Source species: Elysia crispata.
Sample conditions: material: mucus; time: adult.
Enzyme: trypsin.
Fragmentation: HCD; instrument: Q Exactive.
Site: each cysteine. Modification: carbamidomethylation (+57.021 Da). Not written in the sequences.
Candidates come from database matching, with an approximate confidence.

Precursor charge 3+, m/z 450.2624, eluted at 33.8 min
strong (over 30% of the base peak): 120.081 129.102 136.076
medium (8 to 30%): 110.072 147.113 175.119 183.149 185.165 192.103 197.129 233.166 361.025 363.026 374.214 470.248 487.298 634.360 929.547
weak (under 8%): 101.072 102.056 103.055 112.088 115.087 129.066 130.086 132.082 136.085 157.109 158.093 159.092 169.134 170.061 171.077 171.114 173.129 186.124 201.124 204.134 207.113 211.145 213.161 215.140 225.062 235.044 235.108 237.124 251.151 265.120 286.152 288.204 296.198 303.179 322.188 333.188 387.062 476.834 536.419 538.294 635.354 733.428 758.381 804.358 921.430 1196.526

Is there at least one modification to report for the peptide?
The answer is no.

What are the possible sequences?
FSGKPVVFIAQR
Confidence: near certain, 99%
Alternatives: n/a

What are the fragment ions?
120.081 immonium F, 175.119 y1, 374.214 y3, 634.360 y5, 487.298 y4, 929.547 y8, 112.088 immonium R-NH3, 101.072 immonium Q, 158.093 y1-NH3, 733.428 y6, 207.113 a2, 286.152 y2-NH3, 303.179 y2, 296.198 PVV internal, 235.108 b2, 157.109 y1-H2O

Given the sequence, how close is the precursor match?
Theoretical m/z = 450.2627, thus error = -0.7 ppm.